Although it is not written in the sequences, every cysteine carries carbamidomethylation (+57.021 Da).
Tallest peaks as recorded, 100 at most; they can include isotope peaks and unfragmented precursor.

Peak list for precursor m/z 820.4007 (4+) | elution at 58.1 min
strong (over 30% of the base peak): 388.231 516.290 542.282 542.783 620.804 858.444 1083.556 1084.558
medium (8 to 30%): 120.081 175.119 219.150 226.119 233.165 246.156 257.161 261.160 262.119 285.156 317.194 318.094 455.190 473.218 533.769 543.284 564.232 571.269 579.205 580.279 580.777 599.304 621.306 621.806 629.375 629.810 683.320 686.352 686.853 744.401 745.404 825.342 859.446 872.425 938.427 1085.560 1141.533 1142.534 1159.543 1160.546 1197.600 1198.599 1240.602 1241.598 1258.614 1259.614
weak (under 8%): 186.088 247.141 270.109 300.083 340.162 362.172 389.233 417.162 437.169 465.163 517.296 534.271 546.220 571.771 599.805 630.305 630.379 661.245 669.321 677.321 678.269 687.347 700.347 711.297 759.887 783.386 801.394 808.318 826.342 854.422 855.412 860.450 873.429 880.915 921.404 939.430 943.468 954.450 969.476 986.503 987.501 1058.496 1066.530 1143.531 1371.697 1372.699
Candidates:
#1 AGGVGMNLTAADTVIFVDSDFNPQNDLQAAAR (confidence 99%)
Formula: C140H220N40O49S | Bonds covered: 23 of 31 | Source protein: Chromodomain-helicase-DNA-binding protein 1-like (CHD1L, Q86WJ1) | Residues: 423-454 | Protein's organism: Homo sapiens | Order taken from the database: A1-G3, G5-M6, N7-L8, V17-F21
Ion assignments: {"175.119": "y_1", "246.156": "y_2", "317.194": "y_3", "388.231": "y_4", "516.290": "y_5", "629.375": "y_6", "744.401": "y_7", "858.444": "y_8", "986.503": "y_9", "1083.556": "y_10", "542.282": "y_10^2+", "1197.600": "y_11", "599.304": "y_11^2+", "880.915": "y_16^2+", "954.450": "y_17^2+", "186.088": "b_3", "285.156": "b_4", "473.218": "b_6", "700.347": "b_8", "801.394": "b_9", "872.425": "b_10", "943.468": "b_11", "1058.496": "b_12", "1159.543": "b_13", "1258.614": "b_14", "1371.697": "b_15", "969.476": "y_9-NH3", "1066.530": "y_10-NH3", "533.769": "y_10-NH3^2+", "683.320": "b_8-NH3", "783.386": "b_9-H2O", "854.422": "b_10-H2O", "855.412": "b_10-NH3", "1141.533": "b_13-H2O", "1240.602": "b_14-H2O", "257.161": "a_4", "226.119": "internal PQ", "233.165": "internal IF-CO", "261.160": "internal IF", "262.119": "internal FN", "300.083": "internal DSD-H2O", "318.094": "internal DSD", "340.162": "internal NPQ", "362.172": "internal FVD", "417.162": "internal VDSD", "455.190": "internal PQND", "465.163": "internal DSDF", "120.081": "imm(F)", "389.233": "y_4 13C", "517.296": "y_5 13C", "534.271": "y_10-NH3^2+ 13C", "542.783": "y_10^2+ 13C", "543.284": "y_10^2+ 13C2", "599.805": "y_11^2+ 13C", "630.379": "y_6 13C", "745.404": "y_7 13C", "859.446": "y_8 13C", "860.450": "y_8 13C2", "873.429": "b_10 13C", "987.501": "y_9 13C", "1084.558": "y_10 13C", "1085.560": "y_10 13C2", "1142.534": "b_13-H2O 13C", "1143.531": "b_13-H2O 13C2", "1160.546": "b_13 13C", "1198.599": "y_11 13C", "1241.598": "b_14-H2O 13C", "1259.614": "b_14 13C", "1372.699": "b_15 13C"}

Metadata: The sample was obtained from Homo sapiens. For digestion, trypsin was used. Fragmentation was done with HCD.